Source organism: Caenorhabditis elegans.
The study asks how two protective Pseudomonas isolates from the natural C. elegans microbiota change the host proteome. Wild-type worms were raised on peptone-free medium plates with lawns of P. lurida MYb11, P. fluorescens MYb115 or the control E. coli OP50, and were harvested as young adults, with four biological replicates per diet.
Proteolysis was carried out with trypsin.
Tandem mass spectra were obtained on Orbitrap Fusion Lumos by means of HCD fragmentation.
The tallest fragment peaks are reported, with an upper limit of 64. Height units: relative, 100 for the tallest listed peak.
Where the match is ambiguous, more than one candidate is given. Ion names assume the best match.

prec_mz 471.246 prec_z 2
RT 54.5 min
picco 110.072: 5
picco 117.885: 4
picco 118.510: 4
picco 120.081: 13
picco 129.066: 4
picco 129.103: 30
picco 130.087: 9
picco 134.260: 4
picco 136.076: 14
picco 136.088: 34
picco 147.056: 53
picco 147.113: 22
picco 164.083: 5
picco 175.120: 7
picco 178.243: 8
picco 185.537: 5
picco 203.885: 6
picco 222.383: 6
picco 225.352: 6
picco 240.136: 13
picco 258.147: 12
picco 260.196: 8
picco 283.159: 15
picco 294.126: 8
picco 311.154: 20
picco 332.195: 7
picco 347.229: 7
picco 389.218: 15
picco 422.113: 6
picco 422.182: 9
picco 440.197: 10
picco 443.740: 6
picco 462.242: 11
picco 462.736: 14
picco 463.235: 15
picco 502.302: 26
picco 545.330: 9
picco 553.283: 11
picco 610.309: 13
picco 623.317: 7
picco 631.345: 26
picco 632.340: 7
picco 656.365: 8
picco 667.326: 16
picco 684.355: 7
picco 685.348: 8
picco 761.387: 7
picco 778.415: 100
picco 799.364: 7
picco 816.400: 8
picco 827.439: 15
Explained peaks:
| m/z | ion |
|---|---|
| 147.113 | y1 |
| 332.195 | y3 |
| 389.218 | y4 |
| 502.302 | y5 |
| 631.345 | y6 |
| 778.415 | y7 |
| 164.083 | b1 |
| 311.154 | b2 |
| 440.197 | b3 |
| 553.283 | b4 |
| 610.309 | b5 |
| 667.326 | b6 |
| 129.103 | y1-H2O |
| 130.087 | y1-NH3 |
| 258.147 | y2-NH3 |
| 761.387 | y7-NH3 |
| 422.182 | b3-H2O |
| 136.088 | a1 |
| 283.159 | a2 |
| 462.242 | precursor-H2O²⁺ |
| 462.736 | precursor-NH3²⁺ |
| 110.072 | immonium H |
| 120.081 | immonium F |
| 463.235 | precursor-NH3²⁺ 13C |
Best candidate: [Delta:H(2)C(2)]-HFELGGQK
Match confidence: 80%
Measured neutral mass: 940.477 Da